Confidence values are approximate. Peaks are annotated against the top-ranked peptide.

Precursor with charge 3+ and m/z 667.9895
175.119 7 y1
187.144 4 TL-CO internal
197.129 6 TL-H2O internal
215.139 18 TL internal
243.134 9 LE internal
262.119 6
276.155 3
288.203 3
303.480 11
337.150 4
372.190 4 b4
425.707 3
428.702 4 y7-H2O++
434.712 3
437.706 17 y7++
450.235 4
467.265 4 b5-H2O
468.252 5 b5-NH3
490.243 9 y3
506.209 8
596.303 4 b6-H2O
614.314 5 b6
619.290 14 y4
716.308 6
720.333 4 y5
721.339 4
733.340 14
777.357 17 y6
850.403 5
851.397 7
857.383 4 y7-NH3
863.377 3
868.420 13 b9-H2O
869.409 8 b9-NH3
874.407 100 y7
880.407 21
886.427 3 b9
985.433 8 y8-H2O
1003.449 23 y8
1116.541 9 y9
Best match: QAATLENGTIEPGTEWER
ID confidence: confident
Formula: C85H132N24O32; Mass error: +1.4 ppm; Intensity explained: 74%; Cleavages seen: 10 of 17; Protein match: Clathrin light chain (Clc, Q9VWA1); Protein positions: 163-180; Species: Drosophila melanogaster; Measured neutral mass: 2000.947 Da; Order not fixed by the main ion series: Q1-T4, L5-E6, N7-T9, W16-E17

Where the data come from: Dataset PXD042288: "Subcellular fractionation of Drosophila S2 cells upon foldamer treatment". The sample material stems from Drosophila melanogaster. Experimental condition: material: cultured cells; medium: Schneider's Drosophila medium; time: 48 h. The digestion used trypsin. How were the spectra acquired? On Q Exactive HF, using HCD.